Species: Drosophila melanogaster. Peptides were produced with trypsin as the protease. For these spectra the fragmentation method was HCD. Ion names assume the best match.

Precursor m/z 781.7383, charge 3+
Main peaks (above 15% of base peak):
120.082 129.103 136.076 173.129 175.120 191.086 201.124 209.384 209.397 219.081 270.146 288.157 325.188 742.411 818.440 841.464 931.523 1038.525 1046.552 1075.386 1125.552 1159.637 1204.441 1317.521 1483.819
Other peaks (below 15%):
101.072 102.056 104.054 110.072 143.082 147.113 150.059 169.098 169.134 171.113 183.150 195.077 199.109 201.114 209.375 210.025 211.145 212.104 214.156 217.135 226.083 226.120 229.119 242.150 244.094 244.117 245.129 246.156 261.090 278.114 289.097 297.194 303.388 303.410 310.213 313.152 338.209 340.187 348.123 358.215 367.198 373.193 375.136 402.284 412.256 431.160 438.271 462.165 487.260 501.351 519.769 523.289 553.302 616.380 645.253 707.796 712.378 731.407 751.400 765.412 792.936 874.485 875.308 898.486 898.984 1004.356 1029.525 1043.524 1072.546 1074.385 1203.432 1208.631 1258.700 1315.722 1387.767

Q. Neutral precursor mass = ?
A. Computed: 2342.193 Da. Method: (m/z − 1.00728) × 3.

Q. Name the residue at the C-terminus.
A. Arginine, written R.

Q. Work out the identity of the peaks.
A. imm. E at 102.056, imm. M at 104.054, a2 at 173.129, y1 at 175.120, b2 at 201.124, internal PAG at 226.120, b3-H2O at 270.146, b3 at 288.157, internal NPT at 313.152, internal PAGV at 325.188, internal SME at 348.123, internal PTPA at 367.198, internal MEN at 375.136, y3 at 402.284, internal PAGVI at 438.271, internal SMEN at 462.165, y4 at 501.351, internal PTPAGV at 523.289, internal PAGVID at 553.302, y5 at 616.380, b6-NH3 at 645.253, y6 at 731.407, y14²⁺ at 742.411, y15²⁺ at 792.936, y7 at 818.440, y16²⁺ at 841.464, y17²⁺ at 898.486, y17²⁺ 13C at 898.984, y8 at 931.523, y9-NH3 at 1029.525, y9 at 1046.552, y10 at 1159.637, y11 at 1258.700, y12 at 1315.722, y14 at 1483.819

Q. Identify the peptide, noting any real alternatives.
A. TVSMENPTPAGVIDISDDVVKR
Conf.: confident, 99%

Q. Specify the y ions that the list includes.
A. y1, y3, y4, y5, y6, y7, y8, y9, y10, y11, y12, y14, y15, y16 and y17.

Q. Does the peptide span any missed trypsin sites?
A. 1; cleavage was missed after K21.

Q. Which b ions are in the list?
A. b2 and b3.